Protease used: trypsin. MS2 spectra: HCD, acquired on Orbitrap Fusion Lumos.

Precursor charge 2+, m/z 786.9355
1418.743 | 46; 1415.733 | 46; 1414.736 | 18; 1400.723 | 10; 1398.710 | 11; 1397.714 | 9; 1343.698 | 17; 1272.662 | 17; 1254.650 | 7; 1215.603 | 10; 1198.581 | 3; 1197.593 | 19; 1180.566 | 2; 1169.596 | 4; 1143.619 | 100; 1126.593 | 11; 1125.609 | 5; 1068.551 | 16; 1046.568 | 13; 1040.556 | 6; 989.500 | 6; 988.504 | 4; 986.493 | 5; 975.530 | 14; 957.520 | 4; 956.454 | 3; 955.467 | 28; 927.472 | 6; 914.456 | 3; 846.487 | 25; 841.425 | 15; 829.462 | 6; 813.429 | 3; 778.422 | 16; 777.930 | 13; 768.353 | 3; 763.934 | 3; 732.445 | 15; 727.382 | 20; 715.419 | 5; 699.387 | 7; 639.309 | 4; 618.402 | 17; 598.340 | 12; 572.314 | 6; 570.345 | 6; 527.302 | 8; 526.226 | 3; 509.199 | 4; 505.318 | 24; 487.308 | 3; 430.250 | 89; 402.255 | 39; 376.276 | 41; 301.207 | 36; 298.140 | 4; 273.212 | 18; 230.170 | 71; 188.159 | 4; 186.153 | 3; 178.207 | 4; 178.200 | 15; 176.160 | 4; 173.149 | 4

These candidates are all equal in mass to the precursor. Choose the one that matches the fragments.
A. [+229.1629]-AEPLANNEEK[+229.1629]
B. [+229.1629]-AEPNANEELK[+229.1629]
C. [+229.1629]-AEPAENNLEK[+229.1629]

Choice C, [+229.1629]-AEPAENNLEK[+229.1629].

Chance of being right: 0.99
Fragment ions: y1 (376.276), y2 (505.318), y3 (618.402), y4 (732.445), y5 (846.487), y6 (975.530), y7 (1046.568), y8 (1143.619), y8^2 (572.314), y9 (1272.662), b1 (301.207), b2 (430.250), b3 (527.302), b4 (598.340), b5 (727.382), b6 (841.425), b7 (955.467), b8 (1068.551), b9 (1197.593), y2-H2O (487.308), y4-NH3 (715.419), y5-NH3 (829.462), y6-H2O (957.520), y8-H2O (1125.609), y8-NH3 (1126.593), y9-H2O (1254.650), b9-NH3 (1180.566), a1 (273.212), a2 (402.255), a4 (570.345), a5 (699.387), a6 (813.429), a7 (927.472), a8 (1040.556), a9 (1169.596), parent-H2O^2 (777.930), parent-NH3^2 (778.422), internal EPA (298.140), internal PAENN (526.226), internal PAENNL (639.309), intact tag (230.170)